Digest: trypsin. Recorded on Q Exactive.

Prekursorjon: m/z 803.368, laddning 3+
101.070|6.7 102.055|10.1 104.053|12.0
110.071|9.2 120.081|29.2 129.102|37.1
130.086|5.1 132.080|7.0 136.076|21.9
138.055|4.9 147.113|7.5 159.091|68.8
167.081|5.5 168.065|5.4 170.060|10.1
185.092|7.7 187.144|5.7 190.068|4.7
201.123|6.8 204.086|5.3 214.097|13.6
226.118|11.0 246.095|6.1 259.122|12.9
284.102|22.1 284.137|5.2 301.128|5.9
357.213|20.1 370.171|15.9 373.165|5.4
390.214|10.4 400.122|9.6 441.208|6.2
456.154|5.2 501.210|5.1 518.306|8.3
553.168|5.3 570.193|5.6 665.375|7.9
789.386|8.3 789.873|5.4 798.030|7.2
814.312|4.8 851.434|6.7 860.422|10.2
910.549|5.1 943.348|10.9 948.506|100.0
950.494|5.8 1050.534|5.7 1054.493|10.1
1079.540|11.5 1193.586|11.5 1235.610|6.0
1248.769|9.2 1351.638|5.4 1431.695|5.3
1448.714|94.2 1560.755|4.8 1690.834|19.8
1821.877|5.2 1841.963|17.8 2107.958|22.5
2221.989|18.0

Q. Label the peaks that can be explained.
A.
y7	948.51
y12	1448.71
imm. W	159.09
y1-H2O	129.10
imm. F	120.08
y18	2107.96
b2-NH3	284.10
y14	1690.83
y19	2221.99
internal PSAN	370.17
imm. M	104.05
y9	1193.59
y8	1079.54
b8-NH3	943.35
y3	390.21
imm. E	102.06
y18^2+	1054.49
y4	518.31
y13^2+	789.39
y5	665.38
internal PS	185.09
y1	147.11
b2	301.13
b5-NH3	570.19
internal PS-H2O	167.08
y11	1351.64
y12-NH3	1431.70
b4-NH3	456.15
y15	1821.88
internal PW	284.14
y1-NH3	130.09
internal PSANM	501.21
b7-NH3	814.31

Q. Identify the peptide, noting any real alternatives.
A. WNGDNMLEPSANMPWFKGWK, 0.99

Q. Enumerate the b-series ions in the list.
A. b2.

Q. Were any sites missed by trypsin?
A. 1, C-terminal to K17.

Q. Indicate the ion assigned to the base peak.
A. The identity of the m/z 948.506 peak is y7: the last 7 residues (PWFKGWK), charge 1+.